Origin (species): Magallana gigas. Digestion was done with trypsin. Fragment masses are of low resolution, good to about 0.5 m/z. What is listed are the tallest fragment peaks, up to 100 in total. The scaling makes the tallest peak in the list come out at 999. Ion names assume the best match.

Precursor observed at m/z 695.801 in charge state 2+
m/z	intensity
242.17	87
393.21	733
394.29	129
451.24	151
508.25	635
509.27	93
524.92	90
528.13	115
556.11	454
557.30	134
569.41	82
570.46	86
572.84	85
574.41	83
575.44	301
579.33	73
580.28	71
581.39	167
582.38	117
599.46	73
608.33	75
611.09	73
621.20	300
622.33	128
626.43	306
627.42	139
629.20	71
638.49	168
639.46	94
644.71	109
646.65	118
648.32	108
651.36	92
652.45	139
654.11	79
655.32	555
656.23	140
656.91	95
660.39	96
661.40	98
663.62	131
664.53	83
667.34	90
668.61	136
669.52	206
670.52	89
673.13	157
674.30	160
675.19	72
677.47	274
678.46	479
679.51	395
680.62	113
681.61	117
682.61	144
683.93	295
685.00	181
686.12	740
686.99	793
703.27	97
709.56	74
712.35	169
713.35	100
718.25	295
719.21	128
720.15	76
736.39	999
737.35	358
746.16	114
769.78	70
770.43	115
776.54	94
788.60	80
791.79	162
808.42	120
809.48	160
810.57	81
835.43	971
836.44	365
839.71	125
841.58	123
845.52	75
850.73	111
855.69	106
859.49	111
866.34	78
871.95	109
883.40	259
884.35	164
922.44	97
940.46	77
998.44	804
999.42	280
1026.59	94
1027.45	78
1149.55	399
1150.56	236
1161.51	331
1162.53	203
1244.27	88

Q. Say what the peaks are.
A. b3 = 393.21; b3 13C = 394.29; y4 = 451.24; y5 = 508.25; y5 13C = 509.27; a4 = 528.13; b4 = 556.11; b4 13C = 557.30; y10++ = 581.39; y6 = 621.20; y6 13C = 622.33; b5 = 655.32; b5 13C = 656.23; precursor-H2O++ = 686.99; y7 = 736.39; y7 13C = 737.35; b6 = 770.43; y8 = 835.43; y8 13C = 836.44; b7-NH3 = 866.34; b7 = 883.40; b7 13C = 884.35; b8-H2O = 922.44; b8 = 940.46; y9 = 998.44; y9 13C = 999.42; y10 = 1161.51; y10 13C = 1162.53

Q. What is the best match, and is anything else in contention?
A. NDYYVDIGC(cam)GSK
Estimated confidence: 99%